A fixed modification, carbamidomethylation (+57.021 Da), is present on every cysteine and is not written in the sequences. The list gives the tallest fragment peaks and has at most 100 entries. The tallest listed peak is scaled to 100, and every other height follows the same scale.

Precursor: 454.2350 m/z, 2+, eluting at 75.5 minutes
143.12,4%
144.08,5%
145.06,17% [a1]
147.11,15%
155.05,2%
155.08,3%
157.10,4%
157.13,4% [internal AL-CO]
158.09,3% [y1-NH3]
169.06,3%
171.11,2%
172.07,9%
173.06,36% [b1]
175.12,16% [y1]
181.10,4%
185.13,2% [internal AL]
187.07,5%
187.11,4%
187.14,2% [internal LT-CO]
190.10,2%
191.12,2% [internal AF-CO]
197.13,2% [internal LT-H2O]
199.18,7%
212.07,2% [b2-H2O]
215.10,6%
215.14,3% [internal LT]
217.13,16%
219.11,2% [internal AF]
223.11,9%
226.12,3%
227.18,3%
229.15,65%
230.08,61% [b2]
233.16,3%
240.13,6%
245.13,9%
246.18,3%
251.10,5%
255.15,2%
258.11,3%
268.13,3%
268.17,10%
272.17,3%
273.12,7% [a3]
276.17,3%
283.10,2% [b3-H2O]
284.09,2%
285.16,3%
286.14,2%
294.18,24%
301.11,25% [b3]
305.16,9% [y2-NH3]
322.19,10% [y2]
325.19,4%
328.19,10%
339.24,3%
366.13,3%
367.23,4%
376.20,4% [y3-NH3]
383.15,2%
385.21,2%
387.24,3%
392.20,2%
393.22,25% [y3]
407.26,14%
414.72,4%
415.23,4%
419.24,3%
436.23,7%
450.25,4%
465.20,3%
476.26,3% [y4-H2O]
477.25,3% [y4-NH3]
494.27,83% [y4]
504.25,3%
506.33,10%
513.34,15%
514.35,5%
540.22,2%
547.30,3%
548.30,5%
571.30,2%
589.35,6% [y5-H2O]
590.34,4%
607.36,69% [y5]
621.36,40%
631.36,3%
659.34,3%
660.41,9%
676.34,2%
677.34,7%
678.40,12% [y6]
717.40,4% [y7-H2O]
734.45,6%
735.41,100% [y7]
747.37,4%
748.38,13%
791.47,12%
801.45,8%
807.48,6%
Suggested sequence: [+43.0058]-EGALTAFR, confident
Modifications: carbamylation on the N-terminus; Chemical formula: C39H62N12O13; Precursor mass error: -0.5 ppm; Matched intensity: 52%; Bonds covered: 7 of 7; Protein match: 26S proteasome non-ATPase regulatory subunit 6 (PSMD6, Q15008); Location: 118-125; Neutral mass: 906.455 Da

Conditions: The material is from Homo sapiens. Experimental condition: strain: NB4; material: cells; medium: RPMI-1640; method: label-free nanoLC-MS/MS, Q Exactive, Top10 HCD. Peptides were generated by digestion with trypsin. The technique used to fragment the peptides was HCD.